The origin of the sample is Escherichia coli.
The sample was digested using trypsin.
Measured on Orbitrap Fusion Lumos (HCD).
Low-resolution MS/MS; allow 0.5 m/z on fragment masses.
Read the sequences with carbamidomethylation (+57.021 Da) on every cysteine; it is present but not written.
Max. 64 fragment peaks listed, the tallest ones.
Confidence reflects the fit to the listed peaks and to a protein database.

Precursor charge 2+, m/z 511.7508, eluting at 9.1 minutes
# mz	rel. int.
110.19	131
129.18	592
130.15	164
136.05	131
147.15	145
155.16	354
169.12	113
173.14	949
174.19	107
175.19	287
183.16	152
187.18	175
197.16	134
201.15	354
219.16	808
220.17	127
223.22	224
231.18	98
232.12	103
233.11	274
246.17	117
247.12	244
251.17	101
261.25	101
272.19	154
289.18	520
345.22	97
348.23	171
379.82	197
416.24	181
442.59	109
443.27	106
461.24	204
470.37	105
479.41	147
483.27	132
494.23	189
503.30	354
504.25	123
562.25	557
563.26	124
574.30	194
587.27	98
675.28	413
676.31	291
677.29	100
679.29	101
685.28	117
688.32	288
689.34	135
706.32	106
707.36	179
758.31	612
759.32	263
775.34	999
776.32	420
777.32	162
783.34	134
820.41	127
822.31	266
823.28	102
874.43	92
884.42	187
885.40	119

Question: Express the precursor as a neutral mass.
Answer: A neutral mass of 1021.487 Da follows from (m/z − 1.00728) × 2.

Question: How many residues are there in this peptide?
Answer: The peptide is 9 residues long.

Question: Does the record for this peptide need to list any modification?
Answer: Yes, this peptide has oxidation on M3.

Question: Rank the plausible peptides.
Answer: TVM(+15.99)ITGDNR
ID confidence: confident

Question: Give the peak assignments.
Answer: 175.19: y1, 289.18: y2, 231.18: y4^2, 562.25: y5, 675.28: y6, 822.31: y7, 201.15: b2, 348.23: b3, 183.16: b2-H2O, 443.27: b4-H2O, 173.14: a2, 461.24: y4 or b4, 563.26: y5 iso1, 823.28: y7 iso1